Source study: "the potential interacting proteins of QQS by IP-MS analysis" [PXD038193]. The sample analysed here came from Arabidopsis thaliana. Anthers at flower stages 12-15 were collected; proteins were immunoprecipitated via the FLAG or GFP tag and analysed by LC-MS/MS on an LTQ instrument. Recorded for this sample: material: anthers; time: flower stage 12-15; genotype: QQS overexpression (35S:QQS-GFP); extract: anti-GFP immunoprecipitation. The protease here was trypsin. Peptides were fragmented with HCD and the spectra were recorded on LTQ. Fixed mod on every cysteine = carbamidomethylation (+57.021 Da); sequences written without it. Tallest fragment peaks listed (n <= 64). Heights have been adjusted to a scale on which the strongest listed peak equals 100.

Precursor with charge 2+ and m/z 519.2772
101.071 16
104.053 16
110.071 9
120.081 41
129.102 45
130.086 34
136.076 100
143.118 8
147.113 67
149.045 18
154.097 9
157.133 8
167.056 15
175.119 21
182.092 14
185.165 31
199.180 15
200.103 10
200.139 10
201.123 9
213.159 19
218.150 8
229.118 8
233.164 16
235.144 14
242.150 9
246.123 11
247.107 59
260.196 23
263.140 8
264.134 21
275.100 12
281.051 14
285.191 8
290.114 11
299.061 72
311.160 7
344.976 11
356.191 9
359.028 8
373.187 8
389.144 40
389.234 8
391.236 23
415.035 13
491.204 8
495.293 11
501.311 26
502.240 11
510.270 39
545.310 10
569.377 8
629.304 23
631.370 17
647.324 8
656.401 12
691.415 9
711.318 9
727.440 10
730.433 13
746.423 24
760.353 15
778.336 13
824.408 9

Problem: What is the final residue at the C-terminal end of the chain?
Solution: Lysine, i.e. K.

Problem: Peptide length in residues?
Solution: It has 8 residues.

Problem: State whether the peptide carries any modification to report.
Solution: No, there is none to report.

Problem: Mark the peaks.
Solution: y1 +K = 147.11, y2 +L = 260.20, y3 +M = 391.24, y6 +NLQ = 746.42, y1-18 = 129.10, y1-17 = 130.09, b2-17 = 275.10, b3-17 = 389.14, b5-18 = 629.30, a1 = 101.07, a2 = 264.13, precursor-18^2+ = 510.27, NLQ internal = 356.19, LQM internal = 373.19, imm M = 104.05, imm Y = 136.08

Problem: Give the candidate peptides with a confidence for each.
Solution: QYNLQMLK [high, 95%]

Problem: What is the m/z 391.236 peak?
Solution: The signal at m/z 391.236 corresponds to y3, namely the last 3 residues (MLK), charge 1+.

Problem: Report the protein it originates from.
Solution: Eukaryotic translation initiation factor 3 subunit E (TIF3E1, Q9C5Z3), residues 114 to 121.

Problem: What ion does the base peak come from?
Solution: The ion observed at m/z 136.076 is imm Y. It represents the immonium ion of tyrosine.